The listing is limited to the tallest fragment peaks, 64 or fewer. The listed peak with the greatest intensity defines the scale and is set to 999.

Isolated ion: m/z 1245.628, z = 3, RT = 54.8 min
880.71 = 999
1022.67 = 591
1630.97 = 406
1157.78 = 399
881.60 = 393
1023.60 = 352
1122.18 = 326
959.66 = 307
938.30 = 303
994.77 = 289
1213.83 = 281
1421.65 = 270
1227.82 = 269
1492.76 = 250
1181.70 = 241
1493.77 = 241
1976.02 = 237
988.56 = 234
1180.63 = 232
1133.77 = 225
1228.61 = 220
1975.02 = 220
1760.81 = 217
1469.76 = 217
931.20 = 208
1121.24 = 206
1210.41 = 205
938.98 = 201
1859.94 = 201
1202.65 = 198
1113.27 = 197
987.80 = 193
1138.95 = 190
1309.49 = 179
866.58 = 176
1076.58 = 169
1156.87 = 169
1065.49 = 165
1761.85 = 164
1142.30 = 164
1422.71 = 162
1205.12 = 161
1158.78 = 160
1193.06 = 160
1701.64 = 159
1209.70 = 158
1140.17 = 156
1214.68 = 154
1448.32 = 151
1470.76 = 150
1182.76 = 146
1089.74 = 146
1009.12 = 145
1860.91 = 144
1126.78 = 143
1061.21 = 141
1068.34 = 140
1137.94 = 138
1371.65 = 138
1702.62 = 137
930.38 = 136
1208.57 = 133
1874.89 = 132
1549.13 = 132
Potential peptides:
1) ILVC(+57.02)LLQGSR(+0.98)DDVSGFVDPGLALQDAQDLYAAGEK (prob. 0.90)
2) ILVC(+57.02)LLQGSRDDVSGFVDPGLALQ(+0.98)DAQDLYAAGEK (prob. 0.05)
The fragments leave the site open.
Elemental formula: C163H260N42O56S
Calculated mass: 3733.8509 Da
Backbone bonds with an ion: 11 of 34
Taxon: Equus caballus
Residues the ladder does not order: I1-Q7, G8-S14, P19-L21, L23-Q24, D25-Q27, D28-Y30, A31-K35
Fragment assignments (best match): y8 (866.58); y17++ (880.71); b17++ (931.20); y18++ (938.30); y19++ (987.80); b18++ (988.56); y20++ (1061.21); y10 or b20++ (1065.49); y21++ (1089.74); b21-H2O++ (1113.27); b21++ (1122.18); b22++ (1157.78); y11 (1180.63); b23-H2O++ (1205.12); b12 or b26++ (1371.65); y13 (1421.65); y13 isotope (1422.71); y28++ (1448.32); y14 (1492.76); y14 isotope (1493.77); b30++ (1630.97); y18 (1874.89)

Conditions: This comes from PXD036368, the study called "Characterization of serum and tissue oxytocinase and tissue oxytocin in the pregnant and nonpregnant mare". This sample is of Equus caballus origin. Protease for the digest: trypsin. Recorded on Orbitrap Fusion. MS2 resolution: low (0.5 m/z tolerance).